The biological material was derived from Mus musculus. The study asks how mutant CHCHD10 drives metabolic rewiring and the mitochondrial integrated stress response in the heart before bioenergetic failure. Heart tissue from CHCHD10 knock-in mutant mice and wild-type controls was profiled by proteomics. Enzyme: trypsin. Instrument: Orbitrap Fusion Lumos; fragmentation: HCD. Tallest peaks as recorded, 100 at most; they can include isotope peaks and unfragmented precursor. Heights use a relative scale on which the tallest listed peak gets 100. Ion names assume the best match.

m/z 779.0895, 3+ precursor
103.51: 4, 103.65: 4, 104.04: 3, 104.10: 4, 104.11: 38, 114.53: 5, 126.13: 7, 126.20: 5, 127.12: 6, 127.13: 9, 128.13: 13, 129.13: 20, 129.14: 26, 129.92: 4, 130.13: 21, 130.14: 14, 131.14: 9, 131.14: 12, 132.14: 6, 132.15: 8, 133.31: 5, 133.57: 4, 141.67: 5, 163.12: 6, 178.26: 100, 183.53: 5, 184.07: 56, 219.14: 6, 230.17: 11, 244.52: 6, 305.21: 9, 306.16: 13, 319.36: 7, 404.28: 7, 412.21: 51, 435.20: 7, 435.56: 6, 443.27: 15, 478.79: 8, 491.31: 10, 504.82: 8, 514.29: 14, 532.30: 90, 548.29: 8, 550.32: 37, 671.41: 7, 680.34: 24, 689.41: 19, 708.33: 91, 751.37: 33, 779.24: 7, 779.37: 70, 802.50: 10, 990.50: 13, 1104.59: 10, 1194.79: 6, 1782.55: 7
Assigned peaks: y2 306.16 | y3 435.20 | y4 548.29 | y8 990.50 | b1 404.28 | b2 491.31 | b4 689.41 | b5 802.50 | b4-H2O 671.41 | whole tag 305.21 | reporter ion 126.13 | reporter ion 127.12 | reporter ion 127.13 | reporter ion 128.13 | reporter ion 129.13 | reporter ion 129.14 | reporter ion 130.13 | reporter ion 130.14 | reporter ion 131.14 | reporter ion 131.14 | reporter ion 132.14 | reporter ion 132.15
Sequences that fit:
  [TMTpro]-VSPTLTAEELTNQVLEMR (confidence 0.90)
Calculated mass: 2334.2426 Da | From protein: Arf-GAP with Rho-GAP domain, ANK repeat and PH domain-containing protein 3 (Arap3, Q8R5G7) | Location: 1134-1151 | Taxon: Mus musculus | Order not shown by the fragments: P3-T4, T6-L10, T11-V14, M17-R18